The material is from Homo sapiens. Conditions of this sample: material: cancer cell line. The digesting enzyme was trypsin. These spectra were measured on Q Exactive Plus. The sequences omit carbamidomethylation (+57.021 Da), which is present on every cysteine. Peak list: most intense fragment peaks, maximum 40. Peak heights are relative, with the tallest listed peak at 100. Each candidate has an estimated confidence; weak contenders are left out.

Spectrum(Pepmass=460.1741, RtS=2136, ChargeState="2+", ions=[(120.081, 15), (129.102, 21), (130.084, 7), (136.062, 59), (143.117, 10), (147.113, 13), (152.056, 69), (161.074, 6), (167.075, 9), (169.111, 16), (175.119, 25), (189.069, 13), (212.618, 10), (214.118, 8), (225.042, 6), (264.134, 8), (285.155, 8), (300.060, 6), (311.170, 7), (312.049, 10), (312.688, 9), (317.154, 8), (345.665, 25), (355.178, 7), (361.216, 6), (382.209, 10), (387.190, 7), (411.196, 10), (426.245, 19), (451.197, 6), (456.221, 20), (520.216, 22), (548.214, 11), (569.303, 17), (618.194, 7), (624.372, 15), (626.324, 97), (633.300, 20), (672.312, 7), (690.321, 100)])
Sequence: MGLS[Phospho]M[Oxidation]ER - confident
Molecular formula: C32H59N10O15PS2; Calculated monoisotopic mass: 918.3340 Da; Explained intensity: 31%; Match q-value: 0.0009; From protein: Heterogeneous nuclear ribonucleoprotein M (HNRNPM, P52272); Protein positions: 525-531; Organism: Homo sapiens; Precursor neutral mass: 918.334 Da
Peak labels:
m/z 690.321: y6-H3PO4
m/z 175.119: y1
m/z 345.665: y6-H3PO4++
m/z 520.216: y4-H3PO4
m/z 633.300: y5-H3PO4
m/z 189.069: b2
m/z 317.154: y5-H3PO4++
m/z 618.194: y4
m/z 161.074: a2
m/z 451.197: y3